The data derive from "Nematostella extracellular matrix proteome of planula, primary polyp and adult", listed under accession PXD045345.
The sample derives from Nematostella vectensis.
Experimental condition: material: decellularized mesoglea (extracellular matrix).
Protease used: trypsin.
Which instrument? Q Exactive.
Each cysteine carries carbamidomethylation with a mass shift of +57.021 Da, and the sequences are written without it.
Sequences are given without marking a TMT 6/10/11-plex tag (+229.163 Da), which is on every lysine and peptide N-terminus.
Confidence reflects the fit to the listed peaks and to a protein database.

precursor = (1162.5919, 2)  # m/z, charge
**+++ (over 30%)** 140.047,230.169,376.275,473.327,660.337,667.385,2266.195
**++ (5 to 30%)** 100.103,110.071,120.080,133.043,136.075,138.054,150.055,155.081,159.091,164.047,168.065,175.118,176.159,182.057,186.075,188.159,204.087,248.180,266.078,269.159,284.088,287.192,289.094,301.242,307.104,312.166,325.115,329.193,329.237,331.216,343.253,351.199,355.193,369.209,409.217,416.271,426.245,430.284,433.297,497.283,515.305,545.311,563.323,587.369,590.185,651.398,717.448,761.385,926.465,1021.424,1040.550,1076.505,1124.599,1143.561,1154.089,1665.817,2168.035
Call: VSEN[Deamidated]TWESPFCAVNPK (good, 90%)
Calculated monoisotopic mass: 2323.1560 Da | Mass error: +5.7 ppm | Intensity explained: 34% | Cleavages seen: 9 of 15 | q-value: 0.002 | From protein: Coronin (NEMVEDRAFT_v1g12130, A7SAI2) | Location: 28-43 | Protein's organism: Nematostella vectensis | Observed mass: 2323.169 Da | Stretches of unproven order: W6-E7, S8-V13
Assignments: 120.080 = imm(F), 133.043 = imm(C(cam)), 159.091 = imm(W), 230.169 = tag ion, 301.242 = a1, 329.237 = b1, 376.275 = y1, 416.271 = b2, 473.327 = y2, 545.311 = b3, 587.369 = y3, 660.337 = b4, 761.385 = b5, 1076.505 = b7